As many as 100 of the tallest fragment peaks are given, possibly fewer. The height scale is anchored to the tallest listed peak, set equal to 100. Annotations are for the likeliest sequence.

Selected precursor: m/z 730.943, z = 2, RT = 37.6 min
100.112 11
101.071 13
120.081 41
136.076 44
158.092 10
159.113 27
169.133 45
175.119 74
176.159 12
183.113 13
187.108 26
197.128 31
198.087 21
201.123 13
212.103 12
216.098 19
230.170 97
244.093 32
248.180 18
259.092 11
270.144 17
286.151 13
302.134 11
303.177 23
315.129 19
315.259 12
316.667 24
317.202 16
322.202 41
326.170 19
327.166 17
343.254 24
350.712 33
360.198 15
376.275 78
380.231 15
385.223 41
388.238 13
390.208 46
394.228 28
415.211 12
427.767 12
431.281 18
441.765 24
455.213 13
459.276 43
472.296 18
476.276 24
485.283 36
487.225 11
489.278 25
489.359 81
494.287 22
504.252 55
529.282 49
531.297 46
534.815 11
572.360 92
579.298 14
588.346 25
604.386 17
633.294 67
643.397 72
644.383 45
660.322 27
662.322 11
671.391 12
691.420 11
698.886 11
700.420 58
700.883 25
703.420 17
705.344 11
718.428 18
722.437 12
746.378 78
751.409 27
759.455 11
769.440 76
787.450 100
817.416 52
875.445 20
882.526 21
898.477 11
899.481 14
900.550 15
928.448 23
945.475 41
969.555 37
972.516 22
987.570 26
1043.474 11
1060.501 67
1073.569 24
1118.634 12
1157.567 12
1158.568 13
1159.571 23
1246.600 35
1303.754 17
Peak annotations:
376.275 y1
489.359 y2
604.386 y3
691.420 y4
1118.634 y8
343.254 b1
472.296 b2
671.391 b4
972.516 b7
315.259 a1
572.360 a3
643.397 a4
101.071 immonium Q
230.170 tag ion
ID: [TMT6plex]-IEQAVSN[Deamidated]LK[TMT6plex]
Chance of being right: 80%
Runners-up: none of these (confidence 20%)
Precursor neutral mass: 1459.871 Da

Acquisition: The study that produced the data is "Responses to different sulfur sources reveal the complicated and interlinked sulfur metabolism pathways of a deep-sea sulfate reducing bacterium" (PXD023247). Sample: Oceanidesulfovibrio marinus. Sample details: run type: fraction series; strain: CS1; material: cells. The protein sample was treated with trypsin for digestion. Fragmentation was carried out by HCD, with Q Exactive Plus as the instrument.